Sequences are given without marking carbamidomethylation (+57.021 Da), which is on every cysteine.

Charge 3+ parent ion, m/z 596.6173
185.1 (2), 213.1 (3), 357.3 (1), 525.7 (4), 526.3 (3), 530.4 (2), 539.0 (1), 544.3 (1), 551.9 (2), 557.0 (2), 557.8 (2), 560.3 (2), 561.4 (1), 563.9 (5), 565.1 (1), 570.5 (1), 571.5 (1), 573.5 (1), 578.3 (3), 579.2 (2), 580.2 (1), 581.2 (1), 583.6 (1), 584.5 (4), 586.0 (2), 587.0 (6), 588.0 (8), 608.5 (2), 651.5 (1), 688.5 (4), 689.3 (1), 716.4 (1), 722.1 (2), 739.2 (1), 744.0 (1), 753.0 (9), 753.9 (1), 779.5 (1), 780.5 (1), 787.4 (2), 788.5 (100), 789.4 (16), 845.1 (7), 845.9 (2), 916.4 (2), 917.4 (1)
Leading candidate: VLAECLTECHQNSVK
Chance of being right: 99%
Formula: C73H122N22O26S2 | Error: -2.3 ppm | Bond coverage: 7 of 14 | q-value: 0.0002 | Neutral mass: 1786.830 Da
Peak labels:
* 185.1 = a2
* 213.1 = b2
* 551.9 = y9(2+)
* 563.9 = y14(3+)
* 688.5 = y11(2+)
* 753.0 = y12(2+)
* 787.4 = b7
* 788.5 = y13(2+)
* 845.1 = y14(2+)
* 916.4 = b8
* 917.4 = b8+i

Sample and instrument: The specimen is from Magallana gigas. The sample: material: gill mitochondria; extract: phosphoprotein-enriched mitochondrial proteins. The digestion used trypsin. Fragments were measured at unit resolution, so match them within 0.5 m/z.